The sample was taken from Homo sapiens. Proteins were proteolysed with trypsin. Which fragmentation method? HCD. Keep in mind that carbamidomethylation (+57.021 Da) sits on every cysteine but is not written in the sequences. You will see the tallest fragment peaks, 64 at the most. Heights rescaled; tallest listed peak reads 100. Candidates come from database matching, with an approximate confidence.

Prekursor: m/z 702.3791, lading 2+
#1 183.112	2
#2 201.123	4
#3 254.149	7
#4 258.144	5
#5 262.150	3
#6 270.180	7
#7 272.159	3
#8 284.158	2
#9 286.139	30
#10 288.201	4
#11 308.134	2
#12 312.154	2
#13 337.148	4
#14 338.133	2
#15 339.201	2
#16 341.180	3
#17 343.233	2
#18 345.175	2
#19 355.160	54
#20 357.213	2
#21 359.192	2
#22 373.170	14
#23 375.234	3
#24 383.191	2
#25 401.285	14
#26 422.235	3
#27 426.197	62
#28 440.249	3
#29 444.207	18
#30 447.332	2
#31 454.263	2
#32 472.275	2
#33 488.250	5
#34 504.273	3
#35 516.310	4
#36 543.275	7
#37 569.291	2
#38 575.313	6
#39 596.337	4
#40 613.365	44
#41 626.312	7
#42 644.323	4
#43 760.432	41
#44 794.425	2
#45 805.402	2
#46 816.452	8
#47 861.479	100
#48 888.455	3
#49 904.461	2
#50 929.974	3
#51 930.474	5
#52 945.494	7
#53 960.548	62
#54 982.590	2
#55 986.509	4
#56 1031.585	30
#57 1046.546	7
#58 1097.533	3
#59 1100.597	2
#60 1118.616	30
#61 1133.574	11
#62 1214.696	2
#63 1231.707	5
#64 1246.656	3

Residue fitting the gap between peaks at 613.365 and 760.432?
The observed gap, 147.067, agrees with the residue mass of phenylalanine (F), 147.068.

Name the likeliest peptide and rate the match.
1. (+43.01)-ELSAVTFPDIIR (0.99)

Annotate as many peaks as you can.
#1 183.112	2 int. LS-H2O
#2 201.123	4 int. LS
#3 254.149	7 int. LSA-H2O
#4 258.144	5 a2
#5 262.150	3 ?
#6 270.180	7 ?
#7 272.159	3 int. LSA
#8 284.158	2 ?
#9 286.139	30 b2
#10 288.201	4 y2
#11 308.134	2 ?
#12 312.154	2 ?
#13 337.148	4 ?
#14 338.133	2 ?
#15 339.201	2 ?
#16 341.180	3 ?
#17 343.233	2 ?
#18 345.175	2 a3
#19 355.160	54 b3-H2O
#20 357.213	2 ?
#21 359.192	2 int. SAVT
#22 373.170	14 b3
#23 375.234	3 ?
#24 383.191	2 ?
#25 401.285	14 y3
#26 422.235	3 y7-H2O(2+)
#27 426.197	62 b4-H2O
#28 440.249	3 ?
#29 444.207	18 b4
#30 447.332	2 ?
#31 454.263	2 ?
#32 472.275	2 ?
#33 488.250	5 ?
#34 504.273	3 ?
#35 516.310	4 y4
#36 543.275	7 b5
#37 569.291	2 ?
#38 575.313	6 ?
#39 596.337	4 y5-NH3
#40 613.365	44 y5
#41 626.312	7 b6-H2O
#42 644.323	4 b6
#43 760.432	41 y6
#44 794.425	2 ?
#45 805.402	2 ?
#46 816.452	8 ?
#47 861.479	100 y7
#48 888.455	3 ?
#49 904.461	2 ?
#50 929.974	3 ?
#51 930.474	5 ?
#52 945.494	7 ?
#53 960.548	62 y8
#54 982.590	2 ?
#55 986.509	4 ?
#56 1031.585	30 y9
#57 1046.546	7 ?
#58 1097.533	3 ?
#59 1100.597	2 y10-H2O
#60 1118.616	30 y10
#61 1133.574	11 ?
#62 1214.696	2 ?
#63 1231.707	5 y11
#64 1246.656	3 ?

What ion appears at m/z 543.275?
Peak at m/z 543.275, assigned b5: the first 5 residues (ELSAV), charge 1+.

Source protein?
Signal transducer and activator of transcription 1-alpha/beta (STAT1, P42224), residues 638 to 649.

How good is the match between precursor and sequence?
m/z (calc) = 702.3801; error = -1.4 ppm.